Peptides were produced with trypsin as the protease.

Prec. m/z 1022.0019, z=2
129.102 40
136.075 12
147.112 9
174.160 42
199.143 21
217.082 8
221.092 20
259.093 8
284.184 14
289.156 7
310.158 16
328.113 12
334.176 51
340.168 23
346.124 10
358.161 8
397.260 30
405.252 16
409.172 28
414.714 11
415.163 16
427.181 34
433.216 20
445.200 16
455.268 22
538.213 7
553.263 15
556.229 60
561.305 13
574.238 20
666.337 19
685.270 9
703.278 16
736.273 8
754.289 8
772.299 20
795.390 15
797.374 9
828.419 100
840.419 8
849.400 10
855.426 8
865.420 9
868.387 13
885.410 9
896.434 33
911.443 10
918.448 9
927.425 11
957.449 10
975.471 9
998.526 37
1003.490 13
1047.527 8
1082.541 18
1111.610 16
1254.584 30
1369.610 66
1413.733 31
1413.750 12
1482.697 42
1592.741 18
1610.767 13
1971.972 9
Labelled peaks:
y1 147.112
y4 553.263
y6 795.390
y7 896.434
y9 1082.541
y11 1254.584
y12 1369.610
y13 1482.697
y14 1610.767
y15(2+) 855.426
b2 221.092
b3 334.176
b5 561.305
y1-H2O 129.102
y14-H2O 1592.741
y14-NH3(2+) 797.374
b8-H2O 828.419
imm. Y 136.075
Ranked matches:
#1 YGLVQIDGDSVTELQDYK (firm, 99%)
PTMs: none
Theoretical neutral mass: 2041.9844 Da
Matched intensity: 40%
Neutral mass: 2041.989 Da
Stretches of unproven order: Y1-G2, G8-D9, S10-V11, E13-L14, Q15-Y17